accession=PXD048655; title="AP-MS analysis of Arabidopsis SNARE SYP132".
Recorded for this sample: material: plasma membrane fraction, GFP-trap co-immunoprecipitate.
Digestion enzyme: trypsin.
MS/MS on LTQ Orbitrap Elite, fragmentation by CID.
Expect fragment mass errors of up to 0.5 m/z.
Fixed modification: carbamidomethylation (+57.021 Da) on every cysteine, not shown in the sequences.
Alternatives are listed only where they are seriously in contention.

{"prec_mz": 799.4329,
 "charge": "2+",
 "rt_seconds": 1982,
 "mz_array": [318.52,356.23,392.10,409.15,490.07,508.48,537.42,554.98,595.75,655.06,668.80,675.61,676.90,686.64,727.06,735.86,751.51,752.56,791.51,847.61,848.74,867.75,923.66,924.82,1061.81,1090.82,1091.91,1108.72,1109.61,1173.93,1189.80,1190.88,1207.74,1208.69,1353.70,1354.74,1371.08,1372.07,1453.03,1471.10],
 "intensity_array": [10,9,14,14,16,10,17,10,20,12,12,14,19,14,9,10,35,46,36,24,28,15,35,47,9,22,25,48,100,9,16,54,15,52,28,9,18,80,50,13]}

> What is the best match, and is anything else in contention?
1) KVYVGQGDSGVVYVK	99%

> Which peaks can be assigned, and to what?
y(4) 508.48
y(7) 751.51
y(9) 923.66
y(11) 1108.72
y(11)++ 554.98
y(12) 1207.74
y(13) 1371.08
y(14)++ 735.86
b(6) 675.61
b(8) 847.61
b(11) 1090.82
b(12) 1189.80
y(8)-H2O 848.74
b(12)++ or y(12)-H2O++ 595.75

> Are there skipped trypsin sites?
Yes, 1; the enzyme did not cut after K1.